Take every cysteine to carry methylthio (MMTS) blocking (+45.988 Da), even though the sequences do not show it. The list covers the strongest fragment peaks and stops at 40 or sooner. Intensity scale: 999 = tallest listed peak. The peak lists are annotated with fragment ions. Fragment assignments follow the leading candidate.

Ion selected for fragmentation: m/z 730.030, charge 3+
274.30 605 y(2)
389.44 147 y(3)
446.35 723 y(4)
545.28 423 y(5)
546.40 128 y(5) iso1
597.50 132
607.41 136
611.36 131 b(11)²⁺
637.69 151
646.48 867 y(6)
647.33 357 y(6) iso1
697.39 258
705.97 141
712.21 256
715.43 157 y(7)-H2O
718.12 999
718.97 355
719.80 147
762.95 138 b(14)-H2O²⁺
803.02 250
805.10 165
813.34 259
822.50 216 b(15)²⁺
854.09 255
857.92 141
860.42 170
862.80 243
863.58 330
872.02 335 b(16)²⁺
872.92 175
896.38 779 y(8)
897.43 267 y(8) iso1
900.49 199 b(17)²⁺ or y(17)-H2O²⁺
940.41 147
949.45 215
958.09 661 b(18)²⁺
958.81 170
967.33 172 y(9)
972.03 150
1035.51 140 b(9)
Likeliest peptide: LKESFSELTGEAYSTVGDVR, strong
Mods: none | Theoretical neutral mass: 2187.0695 Da | Explained intensity: 55% | Bonds covered: 8 of 19 | Organism: Bemisia tabaci | Order taken from the database: L1-T9, G10-E11, Y13-S14, V19-R20

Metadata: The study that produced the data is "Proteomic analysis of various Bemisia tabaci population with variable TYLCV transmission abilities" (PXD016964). Sample source (organism): Bemisia tabaci. The sample: material: whole adult insects; medium: cotton seedlings. Digested with trypsin. Mass spectrometer used: LTQ Orbitrap Velos. Fragments were measured at unit resolution, so match them within 0.5 m/z.